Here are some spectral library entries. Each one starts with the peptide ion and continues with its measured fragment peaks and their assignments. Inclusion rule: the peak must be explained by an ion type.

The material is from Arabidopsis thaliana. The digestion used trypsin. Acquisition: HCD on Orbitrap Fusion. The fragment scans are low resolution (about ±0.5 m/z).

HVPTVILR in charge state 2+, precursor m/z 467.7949
(209.1,68) = a2
(237.1,38) = b2
(601.4,3) = y5
(680.4,4) = y6-H2O
(681.4,5) = y6-NH3
(682.5,1) = y6-NH3 13C
(698.5,100) = y6
(699.4,58) = y6 13C
(797.5,6) = y7
(798.6,3) = y7 13C
Probability: 99%

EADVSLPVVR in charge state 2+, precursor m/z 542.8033
(201.0,4) = b2
(298.1,21) = b3-H2O
(316.2,16) = b3
(387.3,5) = a4
(453.3,8) = y4-NH3
(470.3,58) = y4
(471.2,16) = y4 13C
(484.2,2) = b5-H2O
(583.5,28) = y5
(584.5,8) = y5 13C
(670.4,100) = y6
(671.3,46) = y6 13C
(769.5,16) = y7
(884.5,31) = y8
(885.6,16) = y8 13C
Probability: 99%

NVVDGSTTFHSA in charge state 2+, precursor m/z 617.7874
(214.1,100) = b2
(285.2,9) = a3
(296.1,13) = y3-H2O or b3-NH3
(313.2,17) = b3
(314.2,60) = y3
(443.3,6) = y4-H2O
(461.3,16) = y4
(562.3,13) = y5
(563.3,5) = y5 13C
(645.3,5) = y6-H2O
(663.4,12) = y6
(750.3,6) = y7
(789.5,8) = y8-H2O
(807.3,33) = y8
(808.3,19) = y8 13C
(904.4,16) = b9-NH3 or y9-H2O
(922.4,59) = y9
(923.3,29) = y9 13C
(1003.5,17) = y10-H2O
(1004.5,9) = y10-H2O 13C
(1021.5,82) = y10
(1022.5,43) = y10 13C
Probability: 99%

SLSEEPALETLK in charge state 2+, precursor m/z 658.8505
(201.1,36) = b2
(242.1,44) = y2-H2O
(270.1,9) = b3-H2O
(288.1,7) = b3
(361.2,10) = y3
(386.4,13) = y7²⁺
(399.2,7) = b4-H2O
(417.3,4) = b4
(528.2,5) = b5-H2O
(603.4,8) = y5
(625.4,5) = b6-H2O
(649.9,6) = p-H2O²⁺
(674.3,6) = y6
(753.4,3) = y7-H2O
(771.4,100) = y7
(772.6,42) = y7 13C
(882.5,10) = y8-H2O
(900.6,24) = y8
(901.5,12) = y8 13C
(1029.5,12) = y9
(1030.6,6) = y9 13C
(1098.5,4) = y10-H2O
(1116.5,61) = y10
(1117.6,37) = y10 13C
Probability: 99%

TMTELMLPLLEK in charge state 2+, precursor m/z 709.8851
(205.0,70) = a2
(215.1,11) = b2-H2O
(233.1,37) = b2
(276.1,9) = y2
(316.1,20) = b3-H2O
(334.2,13) = b3
(389.3,18) = y3
(445.2,14) = b4-H2O
(463.2,15) = b4
(599.4,100) = y5
(600.5,34) = y5 13C
(701.1,22) = p-H2O²⁺
(712.5,46) = y6
(843.5,72) = y7
(844.6,28) = y7 13C
(956.6,49) = y8
(957.6,26) = y8 13C
(1085.5,18) = y9
(1086.5,9) = y9 13C
(1186.7,53) = y10
(1187.8,41) = y10 13C
Probability: 99%